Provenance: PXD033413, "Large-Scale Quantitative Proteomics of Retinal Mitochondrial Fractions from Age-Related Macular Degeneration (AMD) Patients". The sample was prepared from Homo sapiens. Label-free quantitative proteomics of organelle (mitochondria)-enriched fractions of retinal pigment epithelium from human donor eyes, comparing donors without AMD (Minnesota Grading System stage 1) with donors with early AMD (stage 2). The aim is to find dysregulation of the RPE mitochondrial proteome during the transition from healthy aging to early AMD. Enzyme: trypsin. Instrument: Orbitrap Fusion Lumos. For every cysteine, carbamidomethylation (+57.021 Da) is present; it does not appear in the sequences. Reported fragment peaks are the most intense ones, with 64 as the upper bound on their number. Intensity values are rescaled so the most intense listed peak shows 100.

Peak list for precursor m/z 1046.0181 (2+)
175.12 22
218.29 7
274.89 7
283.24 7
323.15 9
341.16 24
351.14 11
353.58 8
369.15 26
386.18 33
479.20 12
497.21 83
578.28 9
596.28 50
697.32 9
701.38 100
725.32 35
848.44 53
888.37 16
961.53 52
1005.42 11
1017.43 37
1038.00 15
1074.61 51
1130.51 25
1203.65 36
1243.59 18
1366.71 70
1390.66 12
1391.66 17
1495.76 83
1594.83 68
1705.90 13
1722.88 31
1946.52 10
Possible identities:
  GSSHQVEYEILFPGCVLR: 99%
Modifications: only the fixed ones | Mass error: -1.8 ppm | Explained intensity: 88% | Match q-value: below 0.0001 | Observed mass: 2090.022 Da
Assigned peaks: 175.12 y1; 701.38 y6; 848.44 y7; 961.53 y8; 1074.61 y9; 1203.65 y10; 1366.71 y11; 1495.76 y12; 1594.83 y13; 1722.88 y14; 369.15 b4; 497.21 b5; 596.28 b6; 725.32 b7; 888.37 b8; 1017.43 b9; 1130.51 b10; 1243.59 b11; 1390.66 b12; 351.14 b4-H2O; 479.20 b5-H2O; 341.16 a4; 697.32 a7; 1391.66 b12 iso1